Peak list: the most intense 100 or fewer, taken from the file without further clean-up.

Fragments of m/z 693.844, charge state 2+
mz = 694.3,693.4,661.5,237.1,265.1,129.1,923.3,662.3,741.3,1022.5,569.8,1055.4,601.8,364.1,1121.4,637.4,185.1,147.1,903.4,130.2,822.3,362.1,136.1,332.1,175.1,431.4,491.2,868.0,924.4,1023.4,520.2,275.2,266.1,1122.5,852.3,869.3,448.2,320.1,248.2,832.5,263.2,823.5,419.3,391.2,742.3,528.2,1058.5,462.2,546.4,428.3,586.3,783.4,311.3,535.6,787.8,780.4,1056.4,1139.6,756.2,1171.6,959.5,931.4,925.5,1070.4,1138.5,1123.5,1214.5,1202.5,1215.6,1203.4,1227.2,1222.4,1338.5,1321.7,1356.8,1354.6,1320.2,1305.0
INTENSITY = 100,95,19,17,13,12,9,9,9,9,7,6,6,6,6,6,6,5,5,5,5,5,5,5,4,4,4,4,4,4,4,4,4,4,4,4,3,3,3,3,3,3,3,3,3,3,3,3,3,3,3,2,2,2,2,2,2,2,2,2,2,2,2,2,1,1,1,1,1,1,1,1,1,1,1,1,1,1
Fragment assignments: [(129.1, "y1-H2O"), (147.1, "y1"), (185.1, "b2"), (248.2, "y2"), (332.1, "b3"), (362.1, "y3"), (491.2, "y4"), (528.2, "y8^2+"), (601.8, "y9^2+"), (637.4, "y10^2+"), (741.3, "y6"), (742.3, "y6 isotope"), (783.4, "b6"), (869.3, "y7"), (1055.4, "y8"), (1056.4, "y8 isotope"), (1121.4, "b9-H2O"), (1139.6, "b9"), (1202.5, "y9"), (1203.4, "y9 isotope"), (1222.4, "b10-H2O")]
Top candidate: LAM[+15.9949]WQHLENTK (confidence 0.99)
PTMs: oxidation on M3; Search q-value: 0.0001; Measured neutral mass: 1385.673 Da

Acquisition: Peptides were generated by digestion with trypsin. Acquisition: HCD on Orbitrap Fusion. Fragment tolerance: 0.5 m/z.